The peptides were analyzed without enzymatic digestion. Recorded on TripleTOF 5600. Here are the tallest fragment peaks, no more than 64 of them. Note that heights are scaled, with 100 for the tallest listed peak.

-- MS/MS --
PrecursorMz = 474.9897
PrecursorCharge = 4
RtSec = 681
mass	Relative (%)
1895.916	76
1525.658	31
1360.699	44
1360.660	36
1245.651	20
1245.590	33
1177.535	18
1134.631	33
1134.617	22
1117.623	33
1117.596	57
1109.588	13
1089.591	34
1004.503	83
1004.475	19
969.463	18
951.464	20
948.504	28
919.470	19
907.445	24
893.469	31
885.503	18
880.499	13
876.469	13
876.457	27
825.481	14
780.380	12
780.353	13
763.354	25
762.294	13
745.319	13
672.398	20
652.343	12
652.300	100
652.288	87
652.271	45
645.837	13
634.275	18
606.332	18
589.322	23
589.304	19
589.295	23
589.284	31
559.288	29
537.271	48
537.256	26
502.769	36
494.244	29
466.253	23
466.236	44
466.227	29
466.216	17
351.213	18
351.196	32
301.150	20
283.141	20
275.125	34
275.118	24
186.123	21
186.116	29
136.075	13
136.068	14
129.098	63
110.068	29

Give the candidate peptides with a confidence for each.
HHGKIVTCQLQDADGKF
Confidence: firm, 99%
Alternative assignments: none

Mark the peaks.
  351.196 y3
  466.227 y4
  537.271 y5
  652.288 y6
  780.353 y7
  893.469 y8
  275.125 b2
  672.398 b6
  876.457 b8
  1004.503 b9
  502.769 b9++
  1117.596 b10
  559.288 b10++
  1245.651 b11
  1360.660 b12
  634.275 y6-H2O
  763.354 y7-NH3
  1004.475 y9-NH3
  494.244 b9-NH3++
  110.068 a1
  1089.591 a10
  301.150 DGK internal

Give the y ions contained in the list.
y3, y4, y5, y6, y7 and y8.